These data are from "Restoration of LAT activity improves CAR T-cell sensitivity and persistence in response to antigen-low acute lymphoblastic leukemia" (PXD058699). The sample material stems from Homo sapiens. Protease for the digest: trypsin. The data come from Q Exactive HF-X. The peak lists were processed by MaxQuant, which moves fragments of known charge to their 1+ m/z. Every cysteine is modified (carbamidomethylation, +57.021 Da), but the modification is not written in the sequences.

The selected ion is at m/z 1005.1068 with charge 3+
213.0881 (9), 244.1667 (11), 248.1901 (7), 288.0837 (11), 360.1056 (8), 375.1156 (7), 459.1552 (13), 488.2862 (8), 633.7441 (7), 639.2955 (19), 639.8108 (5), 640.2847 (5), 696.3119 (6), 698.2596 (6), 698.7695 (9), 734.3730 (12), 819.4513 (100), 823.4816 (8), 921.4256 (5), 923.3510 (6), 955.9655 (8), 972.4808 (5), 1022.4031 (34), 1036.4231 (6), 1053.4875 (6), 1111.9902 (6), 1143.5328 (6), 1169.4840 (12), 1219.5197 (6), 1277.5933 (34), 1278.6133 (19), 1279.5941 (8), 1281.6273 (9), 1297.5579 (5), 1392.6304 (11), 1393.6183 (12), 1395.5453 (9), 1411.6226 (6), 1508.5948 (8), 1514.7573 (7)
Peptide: VGHM(ox)S(ph)SVELDDELLDPDMDPPHPFPK
Match confidence: 0.45
Runners-up: VGHM(ox)SS(ph)VELDDELLDPDMDPPHPFPK [0.40]
These differ only in where the modification sits.
Protein: H(+)/Cl(-) exchange transporter 7 (CLCN7, P51798)
Position in protein: 56-81
Organism: Homo sapiens
Labelled peaks (best match):
213.0881 9 internal-DP
244.1667 11 y2
248.1901 7 ?
288.0837 11 ?
360.1056 8 internal-DDE
375.1156 7 ?
459.1552 13 internal-DPDM
488.2862 8 y4
633.7441 7 b11^2
639.2955 19 y11^2
639.8108 5 ?
640.2847 5 ?
696.3119 6 b7-H3PO4
698.2596 6 b12^2
698.7695 9 ?
734.3730 12 ?
819.4513 100 y7
823.4816 8 ?
921.4256 5 ?
923.3510 6 b8
955.9655 8 ?
972.4808 5 ?
1022.4031 34 ?
1036.4231 6 b9
1053.4875 6 b10-H3PO4
1111.9902 6 ?
1143.5328 6 ?
1169.4840 12 ?
1219.5197 6 ?
1277.5933 34 y11
1278.6133 19 ?
1279.5941 8 ?
1281.6273 9 ?
1297.5579 5 b12-H3PO4
1392.6304 11 y12
1393.6183 12 ?
1395.5453 9 ?
1411.6226 6 ?
1508.5948 8 b13
1514.7573 7 ?